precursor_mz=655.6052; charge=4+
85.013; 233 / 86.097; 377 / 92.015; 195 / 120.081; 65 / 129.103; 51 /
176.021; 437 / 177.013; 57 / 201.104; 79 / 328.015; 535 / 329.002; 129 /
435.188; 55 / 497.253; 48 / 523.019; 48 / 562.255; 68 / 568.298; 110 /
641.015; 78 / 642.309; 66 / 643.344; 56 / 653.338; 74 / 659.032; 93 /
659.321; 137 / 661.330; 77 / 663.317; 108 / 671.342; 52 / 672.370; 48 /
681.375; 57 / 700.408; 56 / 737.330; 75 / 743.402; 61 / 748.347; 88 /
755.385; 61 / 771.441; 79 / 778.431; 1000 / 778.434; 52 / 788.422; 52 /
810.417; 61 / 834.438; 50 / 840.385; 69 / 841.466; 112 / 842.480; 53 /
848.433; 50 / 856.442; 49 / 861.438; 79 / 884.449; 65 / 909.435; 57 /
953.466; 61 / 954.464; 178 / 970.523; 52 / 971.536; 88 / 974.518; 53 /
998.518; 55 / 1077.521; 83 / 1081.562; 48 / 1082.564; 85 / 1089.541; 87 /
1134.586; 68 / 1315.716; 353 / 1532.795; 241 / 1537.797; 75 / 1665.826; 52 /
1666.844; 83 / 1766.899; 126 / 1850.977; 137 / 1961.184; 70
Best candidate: LKGSPTSVALEDLNLKLDGSTFTGR [tentative]
What each peak is:
85.013; 233 = n/a / 86.097; 377 = imm L/I / 92.015; 195 = n/a / 120.081; 65 = imm F / 129.103; 51 = n/a /
176.021; 437 = n/a / 177.013; 57 = n/a / 201.104; 79 = n/a / 328.015; 535 = n/a / 329.002; 129 = n/a /
435.188; 55 = n/a / 497.253; 48 = n/a / 523.019; 48 = n/a / 562.255; 68 = n/a / 568.298; 110 = n/a /
641.015; 78 = n/a / 642.309; 66 = n/a / 643.344; 56 = n/a / 653.338; 74 = n/a / 659.032; 93 = n/a /
659.321; 137 = n/a / 661.330; 77 = n/a / 663.317; 108 = n/a / 671.342; 52 = n/a / 672.370; 48 = n/a /
681.375; 57 = n/a / 700.408; 56 = n/a / 737.330; 75 = n/a / 743.402; 61 = n/a / 748.347; 88 = n/a /
755.385; 61 = n/a / 771.441; 79 = n/a / 778.431; 1000 = n/a / 778.434; 52 = n/a / 788.422; 52 = n/a /
810.417; 61 = n/a / 834.438; 50 = n/a / 840.385; 69 = y8 / 841.466; 112 = b9 / 842.480; 53 = n/a /
848.433; 50 = n/a / 856.442; 49 = n/a / 861.438; 79 = n/a / 884.449; 65 = n/a / 909.435; 57 = n/a /
953.466; 61 = y9 / 954.464; 178 = n/a / 970.523; 52 = n/a / 971.536; 88 = n/a / 974.518; 53 = n/a /
998.518; 55 = n/a / 1077.521; 83 = n/a / 1081.562; 48 = y10 / 1082.564; 85 = n/a / 1089.541; 87 = n/a /
1134.586; 68 = n/a / 1315.716; 353 = n/a / 1532.795; 241 = n/a / 1537.797; 75 = n/a / 1665.826; 52 = y15 /
1666.844; 83 = n/a / 1766.899; 126 = n/a / 1850.977; 137 = n/a / 1961.184; 70 = n/a

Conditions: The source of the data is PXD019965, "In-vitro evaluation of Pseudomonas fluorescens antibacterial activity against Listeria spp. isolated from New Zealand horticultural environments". Organism: Pseudomonas fluorescens. Cultures grown 24 h in BHI broth, pelleted; whole-cell lysates urea-denatured, cysteines alkylated with iodoacetamide, trypsin digested; nanoLC-MS/MS on TripleTOF 6600 with information-dependent acquisition, ProteinPilot search against UniProt P. fluorescens. Sample details: material: cells; medium: BHI broth; time: 24 h growth; extract: whole-cell lysate, tryptic digest. The protease here was trypsin. MS/MS acquired on TripleTOF 6600.